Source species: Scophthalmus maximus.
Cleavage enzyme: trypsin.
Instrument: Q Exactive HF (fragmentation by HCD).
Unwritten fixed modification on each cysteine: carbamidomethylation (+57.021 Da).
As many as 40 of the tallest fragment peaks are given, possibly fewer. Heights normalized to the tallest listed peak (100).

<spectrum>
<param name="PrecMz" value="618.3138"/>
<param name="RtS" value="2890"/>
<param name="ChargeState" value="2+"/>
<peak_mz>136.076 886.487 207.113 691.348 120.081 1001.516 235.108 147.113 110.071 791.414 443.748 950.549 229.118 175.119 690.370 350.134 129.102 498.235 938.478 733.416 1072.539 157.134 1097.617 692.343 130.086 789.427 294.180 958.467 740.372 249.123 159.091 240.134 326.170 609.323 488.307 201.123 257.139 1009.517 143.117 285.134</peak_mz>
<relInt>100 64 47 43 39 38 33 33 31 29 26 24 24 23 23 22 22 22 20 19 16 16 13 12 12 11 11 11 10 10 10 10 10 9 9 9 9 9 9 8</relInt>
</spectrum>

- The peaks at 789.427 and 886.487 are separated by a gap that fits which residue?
  They sit 97.060 apart, and that matches proline (P) (residue mass 97.053).

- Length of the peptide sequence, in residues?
  11 residues long.

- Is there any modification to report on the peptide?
  No, none.

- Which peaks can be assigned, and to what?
  129.102 y1-H2O
130.086 y1-NH3
136.076 immonium Y
147.113 y1
201.123 int(DL-CO)
207.113 a2
229.118 int(DL)
235.108 b2
350.134 b3
443.748 y8^2
488.307 y4
690.370 y6
789.427 y7
886.487 y8
1001.516 y9

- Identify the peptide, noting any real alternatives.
  1. YADPVSDLLDK (prob. 99%)

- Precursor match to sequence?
  Using the theoretical m/z of 618.3113, one obtains an error of +4.0 ppm.

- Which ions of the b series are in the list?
  b2 and b3.

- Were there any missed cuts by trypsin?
  Missed sites: 0.